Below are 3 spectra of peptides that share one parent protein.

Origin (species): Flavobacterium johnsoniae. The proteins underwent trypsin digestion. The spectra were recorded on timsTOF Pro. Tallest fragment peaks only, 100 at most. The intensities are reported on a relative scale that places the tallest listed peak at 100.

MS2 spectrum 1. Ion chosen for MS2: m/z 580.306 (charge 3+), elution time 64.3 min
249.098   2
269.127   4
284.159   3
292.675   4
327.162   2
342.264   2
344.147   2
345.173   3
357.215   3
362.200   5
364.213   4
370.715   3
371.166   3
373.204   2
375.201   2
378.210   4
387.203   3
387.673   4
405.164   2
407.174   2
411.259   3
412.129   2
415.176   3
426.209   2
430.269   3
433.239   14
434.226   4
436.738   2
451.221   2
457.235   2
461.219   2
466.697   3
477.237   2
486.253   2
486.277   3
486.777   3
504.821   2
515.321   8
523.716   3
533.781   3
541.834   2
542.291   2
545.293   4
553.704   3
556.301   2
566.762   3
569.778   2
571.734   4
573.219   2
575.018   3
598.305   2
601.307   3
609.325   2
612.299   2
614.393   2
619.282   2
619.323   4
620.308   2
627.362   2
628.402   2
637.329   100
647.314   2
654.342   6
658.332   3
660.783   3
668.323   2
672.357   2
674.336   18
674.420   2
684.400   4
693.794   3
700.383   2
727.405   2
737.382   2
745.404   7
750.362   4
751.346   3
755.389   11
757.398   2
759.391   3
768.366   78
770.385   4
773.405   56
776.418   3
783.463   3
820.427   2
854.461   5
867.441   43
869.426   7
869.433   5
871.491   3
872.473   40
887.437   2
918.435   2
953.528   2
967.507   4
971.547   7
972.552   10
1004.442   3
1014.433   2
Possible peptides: {"TSKLDEVVVMGFASQK": "99%"}
Fragment annotation:
- 637.329: y6
- 768.366: y7
- 773.405: b7
- 867.441: y8
- 872.473: b8
- 674.336: b6
- 433.239: y4
- 755.389: b7-H2O
- 971.547: b9
- 362.200: y3
- 854.461: b8-H2O
- 545.293: b5
- 619.323: y6-H2O
- 750.362: y7-H2O
- 434.226: y8^2+
- 345.173: y3-NH3
- 430.269: b4
- 357.215: internal KLD
- 486.777: b9^2+ iso1
- 486.277: b9^2+
- 751.346: y7-NH3
- 387.203: b7^2+
- 407.174: internal MGFA
- 436.738: b8^2+
- 486.253: internal KLDE
- 620.308: y6-NH3
- 344.147: internal DEV
- 953.528: b9-H2O

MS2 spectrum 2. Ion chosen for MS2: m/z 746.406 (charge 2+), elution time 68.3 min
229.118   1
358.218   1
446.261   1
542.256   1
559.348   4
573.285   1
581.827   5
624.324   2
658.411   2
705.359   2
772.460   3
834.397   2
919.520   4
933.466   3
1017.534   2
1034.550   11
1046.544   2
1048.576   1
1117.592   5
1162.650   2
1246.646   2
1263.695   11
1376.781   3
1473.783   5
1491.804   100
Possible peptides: {"DITKDFNVIAEVK": "99%"}
Fragment annotation:
- 1491.804: p
- 1263.695: y11
- 1034.550: y9
- 581.827: y10^2+
- 1117.592: b10
- 919.520: y8
- 559.348: y5
- 1376.781: y12
- 933.466: b8
- 772.460: y7
- 1046.544: b9
- 658.411: y6
- 834.397: b7
- 1162.650: y10
- 1246.646: b11
- 1017.534: y9-NH3
- 573.285: b5
- 446.261: y4
- 229.118: b2

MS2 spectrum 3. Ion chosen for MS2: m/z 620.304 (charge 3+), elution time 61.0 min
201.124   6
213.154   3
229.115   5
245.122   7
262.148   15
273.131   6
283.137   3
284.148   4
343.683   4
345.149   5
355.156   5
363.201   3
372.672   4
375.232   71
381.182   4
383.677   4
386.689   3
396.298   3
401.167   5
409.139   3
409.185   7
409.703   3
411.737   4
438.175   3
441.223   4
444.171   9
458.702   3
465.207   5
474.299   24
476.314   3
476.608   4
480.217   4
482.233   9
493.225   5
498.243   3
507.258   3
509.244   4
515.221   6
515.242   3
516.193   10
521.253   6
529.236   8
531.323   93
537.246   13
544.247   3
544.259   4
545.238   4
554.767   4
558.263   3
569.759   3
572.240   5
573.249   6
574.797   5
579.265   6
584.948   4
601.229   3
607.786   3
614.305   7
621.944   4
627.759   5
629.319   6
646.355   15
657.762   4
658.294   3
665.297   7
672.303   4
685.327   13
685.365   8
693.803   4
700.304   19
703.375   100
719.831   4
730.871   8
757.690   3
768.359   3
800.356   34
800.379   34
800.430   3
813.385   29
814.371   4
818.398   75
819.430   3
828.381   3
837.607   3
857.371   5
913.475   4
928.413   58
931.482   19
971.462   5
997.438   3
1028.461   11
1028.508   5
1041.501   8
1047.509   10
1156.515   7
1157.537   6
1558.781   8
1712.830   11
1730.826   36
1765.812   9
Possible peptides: {"GAGDVHYLDLDGDGVISR": "99%"}
Fragment annotation:
- 703.375: y7
- 531.323: y5
- 818.398: y8
- 375.232: y3
- 928.413: b9
- 1730.826: y16
- 800.379: y8-H2O
- 813.385: b8
- 474.299: y4
- 931.482: y9
- 700.304: b7
- 262.148: y2
- 646.355: y6
- 537.246: b6
- 1712.830: y16-H2O
- 529.236: internal HYLD
- 1558.781: y14
- 1041.501: b10
- 685.365: y7-H2O
- 614.305: p-H2O^3+
- 409.185: internal GDVH
- 1156.515: b11
- 245.122: y2-NH3
- 515.221: internal DVHY
- 201.124: internal IS
- 629.319: y6-NH3
- 521.253: b10^2+
- 1028.508: y10-H2O
- 401.167: internal DLDG
- 509.244: a6
- 913.475: y9-H2O
- 672.303: a7
- 515.242: y10-NH3^2+
- 409.703: y8^2+
- 569.759: b11-H2O^2+

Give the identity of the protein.
SusC-like TonB-dependent receptor (Fjoh_4814, A5FAF5).

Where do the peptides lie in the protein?
TSKLDEVVVMGFASQK (97-112), DITKDFNVIAEVK (475-487), GAGDVHYLDLDGDGVISR (889-906).

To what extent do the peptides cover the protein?
Coverage = 47/1095 residues = 4%.